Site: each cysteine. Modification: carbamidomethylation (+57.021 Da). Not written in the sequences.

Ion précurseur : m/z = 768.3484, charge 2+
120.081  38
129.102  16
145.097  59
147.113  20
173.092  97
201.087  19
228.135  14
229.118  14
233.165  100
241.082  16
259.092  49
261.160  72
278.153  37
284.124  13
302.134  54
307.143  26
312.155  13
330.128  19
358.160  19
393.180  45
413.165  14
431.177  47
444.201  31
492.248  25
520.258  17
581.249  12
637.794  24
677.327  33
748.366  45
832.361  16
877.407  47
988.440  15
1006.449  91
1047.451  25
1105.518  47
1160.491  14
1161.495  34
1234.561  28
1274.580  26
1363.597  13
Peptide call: TAEEVEEANAVDMK
Match confidence: 99%
Other candidates: none
Mods: none | Molecular formula: C62H102N16O27S | Precursor mass error: +0.1 ppm | Bond coverage: 11 of 13 | Protein match: Cytochrome b-c1 complex subunit Rieske, mitochondrial (A0A0F7SN54) | Observed mass: 1534.682 Da
Marked peaks: 129.102 y1-18 | 145.097 a2 | 147.113 y1 | 173.092 b2 | 201.087 internal AE | 229.118 internal EV | 241.082 internal EE-18 | 259.092 internal EE | 278.153 y2 | 284.124 b3-18 | 302.134 b3 | 330.128 internal AEE | 358.160 internal EEV | 393.180 y3 | 413.165 b4-18 | 431.177 b4 | 492.248 y4 | 677.327 y6 | 748.366 y7 | 877.407 y8 | 988.440 y9-18 | 1006.449 y9 | 1105.518 y10 | 1234.561 y11 | 1363.597 y12

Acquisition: Biological source: Phaffia rhodozyma. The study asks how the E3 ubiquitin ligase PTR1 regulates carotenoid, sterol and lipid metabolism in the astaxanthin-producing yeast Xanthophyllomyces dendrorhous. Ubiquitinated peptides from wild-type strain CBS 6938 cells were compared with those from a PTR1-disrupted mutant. Sample details: strain: CBS 6938; material: cells; time: 12 h culture; extract: K-ε-GG ubiquitin remnant peptide enrichment. Proteins were digested with trypsin. How were the spectra acquired? On Q Exactive HF-X, using HCD.